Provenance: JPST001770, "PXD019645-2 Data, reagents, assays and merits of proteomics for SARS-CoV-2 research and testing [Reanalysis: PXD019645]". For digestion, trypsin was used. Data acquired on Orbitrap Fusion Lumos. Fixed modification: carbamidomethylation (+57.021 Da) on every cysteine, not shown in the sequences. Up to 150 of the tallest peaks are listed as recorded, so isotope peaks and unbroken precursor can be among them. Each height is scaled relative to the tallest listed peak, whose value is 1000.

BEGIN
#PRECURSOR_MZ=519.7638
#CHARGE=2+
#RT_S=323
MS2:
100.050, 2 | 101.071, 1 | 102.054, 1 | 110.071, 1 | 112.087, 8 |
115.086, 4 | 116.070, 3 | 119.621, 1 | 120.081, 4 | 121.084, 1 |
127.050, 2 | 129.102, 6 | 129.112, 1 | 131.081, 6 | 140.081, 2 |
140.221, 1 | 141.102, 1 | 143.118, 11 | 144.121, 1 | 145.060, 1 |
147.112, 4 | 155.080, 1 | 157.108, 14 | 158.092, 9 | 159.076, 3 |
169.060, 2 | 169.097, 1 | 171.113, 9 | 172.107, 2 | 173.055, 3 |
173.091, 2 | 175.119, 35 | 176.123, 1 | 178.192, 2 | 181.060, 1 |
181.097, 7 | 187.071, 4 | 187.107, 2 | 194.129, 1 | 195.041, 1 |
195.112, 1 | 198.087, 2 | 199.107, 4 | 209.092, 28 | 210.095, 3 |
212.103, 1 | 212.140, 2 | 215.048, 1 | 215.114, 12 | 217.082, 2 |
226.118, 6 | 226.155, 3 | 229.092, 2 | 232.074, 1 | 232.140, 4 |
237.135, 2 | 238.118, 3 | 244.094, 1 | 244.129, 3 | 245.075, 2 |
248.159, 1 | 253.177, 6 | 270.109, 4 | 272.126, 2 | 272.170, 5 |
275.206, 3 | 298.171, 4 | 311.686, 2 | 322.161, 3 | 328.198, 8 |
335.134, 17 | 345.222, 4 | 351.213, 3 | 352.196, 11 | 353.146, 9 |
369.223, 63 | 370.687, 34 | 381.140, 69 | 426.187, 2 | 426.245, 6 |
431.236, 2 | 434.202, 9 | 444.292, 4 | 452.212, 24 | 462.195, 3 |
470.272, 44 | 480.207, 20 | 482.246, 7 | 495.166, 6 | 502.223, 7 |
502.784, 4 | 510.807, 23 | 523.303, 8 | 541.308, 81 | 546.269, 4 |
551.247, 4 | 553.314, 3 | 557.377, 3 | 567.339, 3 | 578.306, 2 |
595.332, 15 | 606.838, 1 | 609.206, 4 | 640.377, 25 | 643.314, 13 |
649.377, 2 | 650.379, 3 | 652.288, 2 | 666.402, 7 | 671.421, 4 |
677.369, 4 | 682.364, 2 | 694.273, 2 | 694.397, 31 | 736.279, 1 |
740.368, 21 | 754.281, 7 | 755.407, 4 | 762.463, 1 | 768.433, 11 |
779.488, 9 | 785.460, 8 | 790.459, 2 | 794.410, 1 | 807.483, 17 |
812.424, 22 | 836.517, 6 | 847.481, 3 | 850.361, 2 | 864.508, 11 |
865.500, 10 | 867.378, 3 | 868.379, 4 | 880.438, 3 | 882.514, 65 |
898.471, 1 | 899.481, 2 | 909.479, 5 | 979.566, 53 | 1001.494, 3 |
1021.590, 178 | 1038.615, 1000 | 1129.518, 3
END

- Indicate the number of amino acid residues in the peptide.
  Residues: 10.

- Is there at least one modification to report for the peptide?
  None to report.

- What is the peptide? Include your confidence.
  * EPGDVATPPR [confident]

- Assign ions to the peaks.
  102.054: a1 | 112.087: immonium R-17 | 129.112: immonium R | 157.108: y1-18 | 158.092: y1-17 | 175.119: y1 | 176.123: y1 13C | 199.107: a2 | 209.092: b2-18 | 210.095: b2-18 13C | 270.109: int. PGD | 272.126: int. GDV | 272.170: y2 | 311.686: y6-18^2 | 351.213: y3-18 | 352.196: y3-17 | 369.223: y3 | 381.140: b4-18 | 470.272: y4 | 480.207: b5-18 | 523.303: y5-18 | 541.308: y5 | 551.247: b6-18 | 640.377: y6 | 652.288: b7-18 | 755.407: y7 | 794.410: y8-18 | 812.424: y8 | 909.479: y9

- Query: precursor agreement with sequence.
  theoretical_mz=519.7644; error=-1.1 ppm.

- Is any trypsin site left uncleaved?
  No missed sites.

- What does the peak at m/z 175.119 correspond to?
  m/z: 175.119 | Ion: y1 | Description: the last residue (R), charge 1+

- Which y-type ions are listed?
  y1, y2, y3, y4, y5, y6, y7, y8 and y9.